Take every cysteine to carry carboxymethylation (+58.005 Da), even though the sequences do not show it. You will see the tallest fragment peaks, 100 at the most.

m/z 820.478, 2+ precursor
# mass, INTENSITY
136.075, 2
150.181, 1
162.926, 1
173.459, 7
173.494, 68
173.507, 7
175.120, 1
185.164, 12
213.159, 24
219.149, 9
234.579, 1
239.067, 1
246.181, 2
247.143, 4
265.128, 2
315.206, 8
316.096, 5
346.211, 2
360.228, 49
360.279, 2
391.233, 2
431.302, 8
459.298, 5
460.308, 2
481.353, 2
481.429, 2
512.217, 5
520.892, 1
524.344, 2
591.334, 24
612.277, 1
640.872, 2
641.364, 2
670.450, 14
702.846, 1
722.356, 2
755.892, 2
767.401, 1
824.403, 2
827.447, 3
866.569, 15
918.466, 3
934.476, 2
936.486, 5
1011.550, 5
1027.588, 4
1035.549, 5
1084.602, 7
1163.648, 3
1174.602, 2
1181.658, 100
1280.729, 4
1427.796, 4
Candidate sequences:
- IVFVPGCPVPLTIVK: 99%
Modified residues: only the fixed ones | Monoisotopic mass: 1638.9419 Da | Explained intensity: 68% | Cleavages seen: 9 of 14 | Precursor neutral mass: 1638.941 Da | Stretches of unproven order: I1-V2, P8-V9, P10-L11, T12-I13, V14-K15
Peaks accounted for: {"y2": 246.181, "y4": 460.308, "y6": 670.450, "y8": 866.569, "y9": 1027.588, "y10": 1084.602, "y11": 1181.658, "y11^2": 591.334, "y12": 1280.729, "y12^2": 640.872, "y13": 1427.796, "b2": 213.159, "b3": 360.228, "b4": 459.298, "y11-H2O": 1163.648, "a2": 185.164, "a4": 431.302, "internal VF-CO": 219.149, "internal VF": 247.143, "internal PGC": 316.096, "internal VFV": 346.211, "internal PGCPV": 512.217, "internal PLTIV": 524.344}

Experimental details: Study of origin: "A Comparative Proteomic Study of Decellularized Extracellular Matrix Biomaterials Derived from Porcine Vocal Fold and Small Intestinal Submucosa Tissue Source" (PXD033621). In terms of species, the sample is from Sus scrofa. Recorded for this sample: material: vocal fold; treatment: decellularized. The protein sample was treated with trypsin for digestion. The instrument was Orbitrap Fusion.